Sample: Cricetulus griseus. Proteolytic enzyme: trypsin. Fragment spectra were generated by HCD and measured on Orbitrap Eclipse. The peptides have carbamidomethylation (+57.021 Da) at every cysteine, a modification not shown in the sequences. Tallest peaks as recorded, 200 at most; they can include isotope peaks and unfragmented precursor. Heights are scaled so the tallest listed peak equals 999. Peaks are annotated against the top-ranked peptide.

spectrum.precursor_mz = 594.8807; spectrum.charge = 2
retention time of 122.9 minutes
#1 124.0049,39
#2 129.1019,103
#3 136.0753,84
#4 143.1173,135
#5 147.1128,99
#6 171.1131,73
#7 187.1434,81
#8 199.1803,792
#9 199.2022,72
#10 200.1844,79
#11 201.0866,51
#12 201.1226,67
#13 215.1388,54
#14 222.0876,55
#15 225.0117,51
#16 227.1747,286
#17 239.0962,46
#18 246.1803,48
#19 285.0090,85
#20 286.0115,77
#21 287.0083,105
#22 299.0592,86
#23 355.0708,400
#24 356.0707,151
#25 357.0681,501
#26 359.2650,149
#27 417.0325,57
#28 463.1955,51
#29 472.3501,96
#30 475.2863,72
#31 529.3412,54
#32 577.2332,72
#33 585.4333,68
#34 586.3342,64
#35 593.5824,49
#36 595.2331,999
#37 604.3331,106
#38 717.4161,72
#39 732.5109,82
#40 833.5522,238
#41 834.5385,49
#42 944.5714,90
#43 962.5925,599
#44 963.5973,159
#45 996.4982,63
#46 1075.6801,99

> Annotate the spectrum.
147.1128 = y(1) +K; 246.1803 = y(2) +V; 359.2650 = y(3) +L; 472.3501 = y(4) +I; 585.4333 = y(5) +L; 732.5109 = y(6) +F; 833.5522 = y(7) +T; 962.5925 = y(8) +E; 1075.6801 = y(9) +L; 227.1747 = b(2) +LL; 604.3331 = b(5) +ETF; 717.4161 = b(6) +L; 129.1019 = y(1)-H2O; 944.5714 = y(8)-H2O; 529.3412 = y(9)-H2O++; 199.1803 = a(2); 200.1844 = a(2) iso1; 963.5973 = y(8) iso1

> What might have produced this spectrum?
LLETFLILVK - almost certain

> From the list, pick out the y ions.
y1, y2, y3, y4, y5, y6, y7, y8 and y9.

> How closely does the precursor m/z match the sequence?
m/z calculated: 594.8837. Resulting error: -5.1 ppm.

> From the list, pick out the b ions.
b2, b5 and b6.

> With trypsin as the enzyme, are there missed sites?
No site was missed.